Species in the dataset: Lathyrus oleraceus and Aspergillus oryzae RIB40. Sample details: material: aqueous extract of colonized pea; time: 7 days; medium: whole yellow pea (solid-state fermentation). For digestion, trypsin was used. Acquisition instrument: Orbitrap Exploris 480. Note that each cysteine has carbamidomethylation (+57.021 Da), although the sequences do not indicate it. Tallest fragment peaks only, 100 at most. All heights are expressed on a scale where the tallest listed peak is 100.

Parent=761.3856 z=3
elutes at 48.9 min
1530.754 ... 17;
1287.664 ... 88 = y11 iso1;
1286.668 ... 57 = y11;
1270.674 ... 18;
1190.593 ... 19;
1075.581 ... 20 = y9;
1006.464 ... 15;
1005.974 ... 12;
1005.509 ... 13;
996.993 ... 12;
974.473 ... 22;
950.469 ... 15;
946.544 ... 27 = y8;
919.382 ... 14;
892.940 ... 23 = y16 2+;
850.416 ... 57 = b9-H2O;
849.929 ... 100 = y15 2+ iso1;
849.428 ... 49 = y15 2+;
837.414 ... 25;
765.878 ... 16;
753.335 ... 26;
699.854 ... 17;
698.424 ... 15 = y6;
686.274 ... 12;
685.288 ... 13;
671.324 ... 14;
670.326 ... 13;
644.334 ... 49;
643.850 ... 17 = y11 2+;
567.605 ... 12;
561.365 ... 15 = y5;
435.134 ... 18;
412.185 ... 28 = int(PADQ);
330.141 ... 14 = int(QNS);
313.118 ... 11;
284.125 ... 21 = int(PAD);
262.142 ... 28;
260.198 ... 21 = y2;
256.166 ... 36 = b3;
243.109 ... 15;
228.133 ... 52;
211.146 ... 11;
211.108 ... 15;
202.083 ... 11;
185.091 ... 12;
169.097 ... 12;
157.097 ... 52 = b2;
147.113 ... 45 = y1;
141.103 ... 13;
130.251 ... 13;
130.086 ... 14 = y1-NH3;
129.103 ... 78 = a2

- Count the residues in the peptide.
  21 residues in total.

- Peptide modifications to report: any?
  None.

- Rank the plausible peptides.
  * GVVQNSPADQPNEFTHTSILK 0.99

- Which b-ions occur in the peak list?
  b2 and b3.